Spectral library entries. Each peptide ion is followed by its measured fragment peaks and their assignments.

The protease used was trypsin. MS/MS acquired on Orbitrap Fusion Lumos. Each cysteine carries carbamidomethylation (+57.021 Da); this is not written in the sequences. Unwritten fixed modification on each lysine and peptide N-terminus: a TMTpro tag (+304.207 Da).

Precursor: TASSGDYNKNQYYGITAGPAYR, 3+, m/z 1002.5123
(226.821, 165)  (230.169, 58)  (232.176, 95)
(233.180, 101)  (305.213, 109) [tag ion]  (338.182, 42) [y2]
(378.266, 32) [a1]  (388.286, 39)  (406.261, 163) [b1]
(477.299, 108) [b2]  (489.245, 53) [y4-17]  (506.271, 93) [y4]
(546.265, 77) [y5-17]  (563.292, 211) [y5]  (564.331, 67) [b3]
(634.329, 168) [y6]  (651.362, 44) [b4]  (708.387, 36) [b5]
(735.376, 303) [y7]  (752.912, 39)  (766.912, 107) [b9^2+]
(823.410, 342) [b6]  (823.933, 108) [b10^2+]  (848.464, 68) [y8]
(873.966, 53)  (887.964, 147) [b11^2+]  (905.482, 347) [y9]
(953.513, 62) [y14^2+]  (955.999, 55)  (969.493, 142) [b12^2+]
(996.840, 232) [parent-17^3+]  (1051.527, 102) [y10-17]  (1068.545, 285) [y10]
(1079.537, 101) [b14^2+]  (1092.063, 134) [y16^2+]  (1092.562, 265) [y16^2+ M+1]
(1100.517, 72) [b8]  (1117.544, 32)  (1122.584, 34)
(1136.078, 68) [b15^2+]  (1178.093, 60) [y18^2+]  (1187.111, 38)
(1213.613, 45)  (1221.588, 40)  (1222.103, 66)
(1222.625, 41)  (1231.609, 202) [y11]  (1251.136, 45)
(1265.112, 35) [y20^2+]  (1265.617, 74) [y20^2+ M+1]  (1300.634, 56) [y21^2+]
(1301.140, 119) [y21^2+ M+1]  (1342.652, 48) [y12-17]  (1351.657, 80)
(1359.667, 109) [y12]  (1387.682, 133)  (1414.688, 329)
(1422.704, 260)  (1423.199, 1000)  (1425.705, 285)
(2022.994, 58)  (2023.971, 57)  (2687.224, 48)
(2981.781, 38)
Confidence: firm

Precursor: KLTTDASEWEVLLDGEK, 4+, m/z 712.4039
(159.091, 165) [imm(W)]  (201.124, 13) [int(EV-28)]  (213.160, 11) [int(VL)]
(226.818, 80)  (226.833, 10)  (229.118, 18) [int(EV)]
(232.177, 10)  (233.179, 18)  (298.120, 11) [int(EW-18)]
(299.102, 27)  (305.214, 18) [tag ion]  (316.129, 49) [int(EW)]
(342.202, 11) [int(EVL)]  (369.263, 13) [b1^2+]  (373.150, 24)
(388.289, 15)  (425.803, 18) [b2^2+]  (436.598, 11)
(451.319, 223) [y1]  (458.240, 13)  (476.327, 21) [b3^2+]
(479.612, 20)  (486.235, 15)  (526.851, 25) [b4^2+]
(541.641, 13)  (547.642, 35)  (562.351, 12) [y2-18]
(580.361, 77) [y2]  (583.862, 16)  (584.364, 182) [b5^2+]
(590.655, 26)  (619.375, 22) [y3-18]  (619.883, 182) [b6^2+]
(637.383, 281) [y3]  (654.393, 74) [b7-18^2+]  (662.896, 24)
(663.399, 160) [b7^2+]  (718.915, 122) [b8-18^2+]  (727.418, 109)
(727.920, 1000) [b8^2+]  (734.396, 34) [y4-18]  (752.410, 303) [y4]
(806.960, 87)  (820.455, 49)  (820.956, 390) [b9^2+]
(865.494, 115) [y5]  (871.483, 52)  (884.980, 87)
(885.480, 770) [b10^2+]  (921.013, 21)  (926.007, 13) [b11-18^2+]
(934.514, 21)  (935.014, 179) [b11^2+]  (978.577, 29) [y6]
(991.556, 14) [b12^2+]  (1294.694, 11)  (1609.807, 21)
Confidence: firm

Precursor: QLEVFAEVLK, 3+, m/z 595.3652
(119.090, 39)  (120.080, 71) [imm(F)]  (207.806, 29)
(226.819, 1000)  (226.834, 56)  (237.055, 31)
(244.120, 31)  (280.165, 57)  (304.365, 33)
(338.201, 31)  (355.071, 38)  (356.069, 33)
(433.272, 49) [b1]  (451.318, 178) [y1]  (564.402, 113) [y2]
(621.358, 32)  (675.397, 135) [b3]  (774.467, 152) [b4]
(921.529, 56) [b5]  (979.147, 32)
Confidence: firm

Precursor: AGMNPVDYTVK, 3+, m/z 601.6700
(136.075, 66) [imm(Y)]  (169.133, 69)  (226.813, 35)
(226.828, 57)  (230.170, 11)  (233.180, 18)
(251.102, 24)  (282.660, 15)  (305.214, 22) [tag ion]
(312.155, 207) [int(PVD)]  (339.681, 64)  (362.134, 32) [int(DYT-18)]
(365.697, 30)  (376.251, 51) [b1]  (380.144, 13) [int(DYT)]
(388.207, 44)  (392.145, 15)  (415.231, 37)
(423.745, 23)  (426.197, 11) [int(NPVD)]  (433.272, 112) [b2]
(437.740, 12)  (450.320, 22)  (451.320, 433) [y1]
(486.742, 50)  (536.317, 36) [a3]  (549.385, 12)
(550.388, 232) [y2]  (558.255, 13)  (563.313, 13)
(564.313, 208) [b3]  (580.361, 14)  (581.339, 25)
(633.335, 32)  (650.362, 66) [a4]  (651.435, 134) [y3]
(677.352, 43) [y9-17^2+]  (678.356, 1000) [b4]  (680.352, 12)
(727.430, 24)  (775.408, 15) [b5]  (796.488, 13) [y4-18]
(814.499, 65) [y4]  (846.480, 18) [a6]  (874.480, 40) [b6]
(911.517, 28) [y5-18]  (929.524, 128) [y5]  (989.503, 98) [b7]
(1235.609, 14) [b9-18]
Confidence: firm